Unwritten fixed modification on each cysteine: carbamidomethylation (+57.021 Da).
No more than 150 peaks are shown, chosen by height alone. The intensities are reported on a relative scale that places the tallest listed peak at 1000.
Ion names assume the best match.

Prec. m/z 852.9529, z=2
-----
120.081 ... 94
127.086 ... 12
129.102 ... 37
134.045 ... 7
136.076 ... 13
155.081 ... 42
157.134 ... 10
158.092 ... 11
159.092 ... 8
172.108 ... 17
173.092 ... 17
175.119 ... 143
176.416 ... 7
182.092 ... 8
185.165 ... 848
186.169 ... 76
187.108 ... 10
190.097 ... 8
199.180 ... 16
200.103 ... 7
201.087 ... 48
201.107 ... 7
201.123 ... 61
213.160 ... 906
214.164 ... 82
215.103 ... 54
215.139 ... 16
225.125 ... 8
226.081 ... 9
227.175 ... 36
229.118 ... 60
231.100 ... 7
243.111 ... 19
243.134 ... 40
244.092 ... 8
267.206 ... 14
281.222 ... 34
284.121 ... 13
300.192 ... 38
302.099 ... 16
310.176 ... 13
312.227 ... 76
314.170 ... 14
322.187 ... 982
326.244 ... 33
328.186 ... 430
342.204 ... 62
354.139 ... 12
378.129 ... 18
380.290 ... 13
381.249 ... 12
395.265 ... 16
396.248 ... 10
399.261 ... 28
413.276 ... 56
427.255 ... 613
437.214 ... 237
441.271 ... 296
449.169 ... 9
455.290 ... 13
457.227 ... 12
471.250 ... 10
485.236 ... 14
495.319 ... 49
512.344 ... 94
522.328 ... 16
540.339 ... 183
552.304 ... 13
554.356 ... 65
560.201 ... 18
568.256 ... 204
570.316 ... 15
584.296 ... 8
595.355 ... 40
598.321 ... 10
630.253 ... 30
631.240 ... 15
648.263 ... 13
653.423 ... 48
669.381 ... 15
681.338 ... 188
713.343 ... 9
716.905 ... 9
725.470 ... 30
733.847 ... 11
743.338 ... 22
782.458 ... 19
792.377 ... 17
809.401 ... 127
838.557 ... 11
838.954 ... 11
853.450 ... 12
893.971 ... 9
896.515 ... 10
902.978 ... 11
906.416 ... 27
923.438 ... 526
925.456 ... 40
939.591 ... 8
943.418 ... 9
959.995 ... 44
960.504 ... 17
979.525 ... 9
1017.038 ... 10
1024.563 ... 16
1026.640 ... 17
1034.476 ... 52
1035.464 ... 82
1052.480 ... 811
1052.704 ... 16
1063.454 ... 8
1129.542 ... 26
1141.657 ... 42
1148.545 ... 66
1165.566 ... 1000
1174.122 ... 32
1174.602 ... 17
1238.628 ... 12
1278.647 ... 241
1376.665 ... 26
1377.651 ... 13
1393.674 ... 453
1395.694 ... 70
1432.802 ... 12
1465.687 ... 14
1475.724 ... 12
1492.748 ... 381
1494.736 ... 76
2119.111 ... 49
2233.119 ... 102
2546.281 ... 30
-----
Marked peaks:
- y1 +R, 175.119
- y2 +F, 322.187
- y3 +D, 437.214
- y4 +M, 568.256
- y5 +L, 681.338
- y6 +Q, 809.401
- y7 +N, 923.438
- y8 +E, 1052.480
- y9 +L, 1165.566
- y10 +I, 1278.647
- y11 +D, 1393.674
- y12 +V, 1492.748
- b2 +VI, 213.160
- b3 +V, 312.227
- b4 +D, 427.255
- b5 +I, 540.339
- b6 +L, 653.423
- b7 +E, 782.458
- b8 +N, 896.515
- b9 +Q, 1024.563
- y1-NH3, 158.092
- y6-NH3, 792.377
- y7-NH3, 906.416
- y8-H2O, 1034.476
- y8-NH3, 1035.464
- y9-NH3, 1148.545
- y11-NH3, 1376.665
- y12-NH3, 1475.724
- b5-H2O, 522.328
- a2, 185.165
- a4, 399.261
- a5, 512.344
- internal VD-CO, 187.108
- internal IL-CO, 199.180
- internal DI-CO, 201.123
- internal VD, 215.103
- internal LE-CO, 215.139
- internal LE-H2O, 225.125
- internal EN-H2O, 226.081
- internal IL, 227.175
- internal DI, 229.118
- internal NQ, 243.111
- internal LE, 243.134
- internal EN, 244.092
- internal IVD, 328.186
- internal DIL, 342.204
- internal IVDI, 441.271
- internal LENQ, 485.236
- immonium F, 120.081
- a2 iso1, 186.169
- b2 iso1, 214.164
Interpretation: VIVDILENQLMDFR - 99%
Chemical formula: C76H125N19O23S
Precursor mass error: -0.2 ppm
Observed mass: 1703.891 Da

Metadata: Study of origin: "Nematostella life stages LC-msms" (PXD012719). Biological source: Nematostella vectensis. Proteolytic enzyme: trypsin. The data come from Q Exactive. Where isotope peaks gave a fragment's charge, it was converted to its singly charged m/z.